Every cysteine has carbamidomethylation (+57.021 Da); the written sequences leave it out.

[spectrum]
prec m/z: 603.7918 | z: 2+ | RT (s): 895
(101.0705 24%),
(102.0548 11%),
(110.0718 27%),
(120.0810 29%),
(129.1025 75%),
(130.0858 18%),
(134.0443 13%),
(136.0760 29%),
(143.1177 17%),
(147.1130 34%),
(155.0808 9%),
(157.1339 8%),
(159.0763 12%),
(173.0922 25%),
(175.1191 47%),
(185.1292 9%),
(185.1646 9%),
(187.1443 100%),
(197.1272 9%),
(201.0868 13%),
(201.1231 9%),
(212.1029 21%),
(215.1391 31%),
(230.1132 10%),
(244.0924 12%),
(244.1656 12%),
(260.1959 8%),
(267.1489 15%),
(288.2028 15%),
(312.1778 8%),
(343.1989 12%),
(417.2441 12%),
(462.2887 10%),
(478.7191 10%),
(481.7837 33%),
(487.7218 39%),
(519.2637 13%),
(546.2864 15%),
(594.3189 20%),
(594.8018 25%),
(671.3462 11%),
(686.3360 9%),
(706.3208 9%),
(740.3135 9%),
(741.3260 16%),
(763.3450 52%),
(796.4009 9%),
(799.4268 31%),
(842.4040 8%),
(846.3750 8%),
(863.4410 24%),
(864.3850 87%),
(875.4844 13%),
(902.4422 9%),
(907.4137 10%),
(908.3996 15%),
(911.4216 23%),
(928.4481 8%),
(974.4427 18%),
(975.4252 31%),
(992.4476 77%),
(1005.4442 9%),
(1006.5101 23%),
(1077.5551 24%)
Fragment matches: 101.0705 (immonium Q) | 102.0548 (immonium E) | 159.0763 (int(TG)) | 175.1191 (y1) | 187.1443 (a2) | 197.1272 (b2-H2O) | 212.1029 (int(QT-H2O)) | 215.1391 (b2) | 230.1132 (int(QT)) | 288.2028 (y2) | 343.1989 (b3) | 417.2441 (y3) | 487.7218 (y8-H2O^2) | 546.2864 (y4) | 706.3208 (y5) | 763.3450 (y6) | 846.3750 (y7-H2O) | 864.3850 (y7) | 974.4427 (y8-H2O) | 975.4252 (y8-NH3) | 992.4476 (y8)
Interpretation: TLQTGCEELR
ID confidence: very strong
Molecular formula: C48H83N15O19S
Calculated mass: 1205.5710 Da
Share of listed intensity explained: 46%
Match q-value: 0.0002
Protein match: Beta sliding clamp (dnaN, Q9KVX5)
Taxon: Vibrio cholerae
Precursor neutral mass: 1205.569 Da

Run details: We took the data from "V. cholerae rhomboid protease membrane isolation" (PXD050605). The sample comes from Vibrio cholerae O1 biovar El Tor str. N16961. Experimental condition: strain: N16961; material: membrane fraction; fraction: gel band 10. Enzyme: trypsin. Acquisition was done on Orbitrap Fusion Lumos.